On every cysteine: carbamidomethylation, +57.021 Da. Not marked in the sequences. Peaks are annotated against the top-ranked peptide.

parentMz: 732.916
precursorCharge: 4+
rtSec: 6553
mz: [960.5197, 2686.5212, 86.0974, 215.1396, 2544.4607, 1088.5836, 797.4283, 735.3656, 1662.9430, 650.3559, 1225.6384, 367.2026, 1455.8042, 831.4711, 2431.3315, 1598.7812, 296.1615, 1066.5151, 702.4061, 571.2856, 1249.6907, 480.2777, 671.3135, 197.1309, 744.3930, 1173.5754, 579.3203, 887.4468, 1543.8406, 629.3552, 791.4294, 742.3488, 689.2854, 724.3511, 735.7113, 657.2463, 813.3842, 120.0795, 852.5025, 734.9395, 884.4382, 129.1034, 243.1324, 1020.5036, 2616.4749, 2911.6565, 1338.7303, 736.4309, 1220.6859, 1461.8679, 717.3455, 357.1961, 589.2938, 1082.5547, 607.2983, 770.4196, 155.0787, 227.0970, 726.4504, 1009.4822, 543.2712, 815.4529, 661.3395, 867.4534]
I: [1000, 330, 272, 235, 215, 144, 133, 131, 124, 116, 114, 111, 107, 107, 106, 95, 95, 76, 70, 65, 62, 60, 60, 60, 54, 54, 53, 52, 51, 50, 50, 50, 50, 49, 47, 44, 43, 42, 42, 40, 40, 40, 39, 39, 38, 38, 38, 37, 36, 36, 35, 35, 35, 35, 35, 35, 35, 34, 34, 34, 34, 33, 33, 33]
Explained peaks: 86.10 L/I immonium, 215.14 a2, 243.13 b2, 296.16 b3-H2O, 367.20 b4-H2O, 480.28 b5-H2O, 661.34 y11-NH3(2+), 831.47 y14(2+), 852.50 b15(2+), 960.52 y8, 1088.58 y9, 1225.64 y10, 1249.69 b11-H2O, 1338.73 y11, 2431.33 y20, 2544.46 y21, 2686.52 y23
Leading candidate: EIAALLNEWKVPLLIHQPAYNLLNR
Chance of being right: 90%
Mods: none
Formula: C137H218N36O35
Monoisotopic mass: 2927.6385 Da
Cleavages seen: 8 of 24
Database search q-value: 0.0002
Species: Pseudomonas fluorescens
Stretches of unproven order: E1-I2, L6-V11, P12-L14, P18-R25

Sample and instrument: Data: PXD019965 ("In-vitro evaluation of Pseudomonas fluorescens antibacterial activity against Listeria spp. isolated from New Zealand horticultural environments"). The sample originates from Pseudomonas fluorescens. Pseudomonas fluorescens isolates from an apple packhouse that inhibit Listeria on solid media were profiled by whole-cell lysate proteomics to compare secretion system proteins, especially the type VI secretion system, among strains. Four strains were analysed. Conditions of this sample: material: cells; medium: BHI broth; time: 24 h growth; extract: whole-cell lysate, tryptic digest. Protease used: trypsin. Acquisition instrument: TripleTOF 6600.